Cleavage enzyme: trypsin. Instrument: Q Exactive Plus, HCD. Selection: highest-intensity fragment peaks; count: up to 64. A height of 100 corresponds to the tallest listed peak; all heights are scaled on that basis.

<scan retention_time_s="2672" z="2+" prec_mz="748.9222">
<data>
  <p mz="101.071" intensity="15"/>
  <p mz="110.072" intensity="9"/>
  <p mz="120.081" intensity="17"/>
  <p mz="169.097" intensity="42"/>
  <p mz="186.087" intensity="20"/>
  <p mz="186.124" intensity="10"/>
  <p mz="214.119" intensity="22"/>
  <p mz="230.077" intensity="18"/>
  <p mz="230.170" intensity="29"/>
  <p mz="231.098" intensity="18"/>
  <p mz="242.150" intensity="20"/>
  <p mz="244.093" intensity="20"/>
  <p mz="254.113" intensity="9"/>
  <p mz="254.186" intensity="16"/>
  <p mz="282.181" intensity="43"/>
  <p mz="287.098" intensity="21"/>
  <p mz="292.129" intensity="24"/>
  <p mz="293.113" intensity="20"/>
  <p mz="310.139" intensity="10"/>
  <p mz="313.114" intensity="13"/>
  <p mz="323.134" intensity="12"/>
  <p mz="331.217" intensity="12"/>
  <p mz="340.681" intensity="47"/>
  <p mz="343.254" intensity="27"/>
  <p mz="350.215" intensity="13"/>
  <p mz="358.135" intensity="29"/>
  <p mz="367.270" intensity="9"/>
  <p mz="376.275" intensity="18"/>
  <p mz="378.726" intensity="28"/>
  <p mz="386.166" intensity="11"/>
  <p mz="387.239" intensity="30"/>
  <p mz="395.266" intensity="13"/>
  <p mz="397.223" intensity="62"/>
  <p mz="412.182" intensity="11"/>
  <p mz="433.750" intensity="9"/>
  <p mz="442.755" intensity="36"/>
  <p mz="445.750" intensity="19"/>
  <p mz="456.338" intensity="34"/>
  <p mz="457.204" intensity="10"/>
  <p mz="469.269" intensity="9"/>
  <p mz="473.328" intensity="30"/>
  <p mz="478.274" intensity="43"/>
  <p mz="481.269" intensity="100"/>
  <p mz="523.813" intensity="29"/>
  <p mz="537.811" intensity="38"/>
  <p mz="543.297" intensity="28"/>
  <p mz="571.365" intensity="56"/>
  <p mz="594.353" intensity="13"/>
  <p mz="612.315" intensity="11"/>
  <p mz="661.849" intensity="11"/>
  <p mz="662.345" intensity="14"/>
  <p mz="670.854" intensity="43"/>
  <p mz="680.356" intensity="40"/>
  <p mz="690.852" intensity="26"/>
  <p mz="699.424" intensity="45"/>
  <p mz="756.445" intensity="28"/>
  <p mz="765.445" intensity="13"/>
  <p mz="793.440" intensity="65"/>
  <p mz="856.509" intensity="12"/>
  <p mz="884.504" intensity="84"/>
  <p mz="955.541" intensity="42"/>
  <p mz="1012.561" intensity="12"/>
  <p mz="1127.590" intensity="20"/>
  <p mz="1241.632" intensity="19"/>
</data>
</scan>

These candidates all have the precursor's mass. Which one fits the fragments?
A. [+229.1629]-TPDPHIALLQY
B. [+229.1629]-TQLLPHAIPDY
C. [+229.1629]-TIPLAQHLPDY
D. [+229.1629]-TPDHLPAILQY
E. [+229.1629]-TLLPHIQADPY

D
How many b and y ions match? 7 for A, 1 for B, 1 for C, 10 for D and 1 for E.

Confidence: almost certain, 99%
Annotation:
Q immonium 101.071
H immonium 110.072
whole tag 230.170
int(LPA) 282.181
y2-H2O 292.129
y2-NH3 293.113
y2 310.139
b1 331.217
int(LPAI) 395.266
b5++ 397.223
b6++ 445.750
b7++ 481.269
b8++ 537.811
b3 543.297
b9++ 594.353
b4-H2O 662.345
b4 680.356
a5 765.445
b5 793.440